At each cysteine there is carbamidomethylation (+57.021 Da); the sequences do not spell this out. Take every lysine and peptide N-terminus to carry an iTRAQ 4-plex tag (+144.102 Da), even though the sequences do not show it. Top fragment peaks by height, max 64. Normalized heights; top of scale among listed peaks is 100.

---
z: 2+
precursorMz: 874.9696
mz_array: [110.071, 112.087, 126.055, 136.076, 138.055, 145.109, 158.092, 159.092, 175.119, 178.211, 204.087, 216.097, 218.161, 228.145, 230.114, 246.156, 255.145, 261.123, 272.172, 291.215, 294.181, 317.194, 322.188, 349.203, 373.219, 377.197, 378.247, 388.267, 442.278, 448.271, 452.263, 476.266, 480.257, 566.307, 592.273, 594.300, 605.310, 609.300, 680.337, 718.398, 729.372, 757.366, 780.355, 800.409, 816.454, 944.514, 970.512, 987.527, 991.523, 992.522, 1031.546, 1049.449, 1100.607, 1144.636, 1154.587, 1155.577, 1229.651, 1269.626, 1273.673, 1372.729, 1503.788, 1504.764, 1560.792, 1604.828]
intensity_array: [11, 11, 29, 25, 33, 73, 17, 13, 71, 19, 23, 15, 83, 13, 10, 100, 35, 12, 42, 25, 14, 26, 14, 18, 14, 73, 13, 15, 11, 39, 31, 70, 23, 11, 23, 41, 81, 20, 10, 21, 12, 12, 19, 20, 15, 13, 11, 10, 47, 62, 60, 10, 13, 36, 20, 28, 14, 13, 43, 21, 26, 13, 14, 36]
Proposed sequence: TMVELSQTQTLTPR
Match probability: 0.99
Other candidates: nothing close
PTMs: only the fixed ones
Elemental formula: C71[13C]3H129N20[15N]O25S
Calculated monoisotopic mass: 1747.9260 Da
Mass error: -0.8 ppm
Intensity explained: 55%
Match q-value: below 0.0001
Protein's organism: Mus musculus
Observed mass: 1747.925 Da
Stretches of unproven order: T8-L11
What each peak is:
  175.12 y1
  272.17 y2
  373.22 y3
  816.45 y7
  944.51 y8
  1031.55 y9
  1144.64 y10
  1273.67 y11
  1372.73 y12
  1503.79 y13
  246.16 b1
  377.20 b2
  476.27 b3
  605.31 b4
  718.40 b5
  158.09 y1-NH3
  255.15 y2-NH3
  218.16 a1
  349.20 a2
  448.27 a3
  216.10 SQ internal
  230.11 QT internal
  112.09 imm. R-NH3
  145.11 intact tag

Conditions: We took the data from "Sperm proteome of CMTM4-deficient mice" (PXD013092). Sample from Mus musculus. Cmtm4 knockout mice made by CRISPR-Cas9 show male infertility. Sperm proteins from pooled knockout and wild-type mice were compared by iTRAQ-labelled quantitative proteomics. Conditions of this sample: material: sperm; itraq mix: Cmtm4 knockout and wild type. Cleavage enzyme: trypsin. Analysis was carried out on Q Exactive.